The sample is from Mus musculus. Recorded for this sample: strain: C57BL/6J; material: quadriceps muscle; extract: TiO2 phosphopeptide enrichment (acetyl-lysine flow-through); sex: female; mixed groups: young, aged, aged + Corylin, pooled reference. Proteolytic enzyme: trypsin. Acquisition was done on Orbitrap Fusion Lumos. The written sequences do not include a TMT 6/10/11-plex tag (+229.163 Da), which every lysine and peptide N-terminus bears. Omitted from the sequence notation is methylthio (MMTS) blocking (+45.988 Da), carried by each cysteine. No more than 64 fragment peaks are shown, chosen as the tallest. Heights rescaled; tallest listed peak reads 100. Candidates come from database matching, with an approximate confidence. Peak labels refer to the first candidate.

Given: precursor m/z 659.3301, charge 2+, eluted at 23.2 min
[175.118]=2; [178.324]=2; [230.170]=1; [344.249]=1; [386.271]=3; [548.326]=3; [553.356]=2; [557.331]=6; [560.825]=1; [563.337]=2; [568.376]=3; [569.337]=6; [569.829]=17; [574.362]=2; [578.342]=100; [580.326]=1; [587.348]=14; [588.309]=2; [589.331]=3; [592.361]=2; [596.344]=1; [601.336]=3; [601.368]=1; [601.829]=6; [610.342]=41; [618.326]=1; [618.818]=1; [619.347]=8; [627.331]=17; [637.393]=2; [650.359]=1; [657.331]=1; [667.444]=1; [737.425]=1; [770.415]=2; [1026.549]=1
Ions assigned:
| m/z | ion |
|---|---|
| 610.342 | parent-H3PO4++ |
| 627.331 | parent-CH4SO++ |
| 568.376 | b_3-H3PO4 |
| 386.271 | b_1 |
| 175.118 | y_1 |
| 588.309 | y_6-CH4SO |
| 230.170 | tag ion |
| 667.444 | b_4-H3PO4 |
Top candidate: RLS[Phospho]VGSSM[Oxidation]R
Estimated confidence: moderate
Also possible: RLSVGS[Phospho]SM[Oxidation]R (very low); RLSVGSS[Phospho]M[Oxidation]R (very low)
The fragments leave the site open.
Protein match: Large neutral amino acids transporter small subunit 4 (Slc43a2, Q8CGA3)
Position in protein: 272-280
Organism: Mus musculus
Measured neutral mass: 1316.646 Da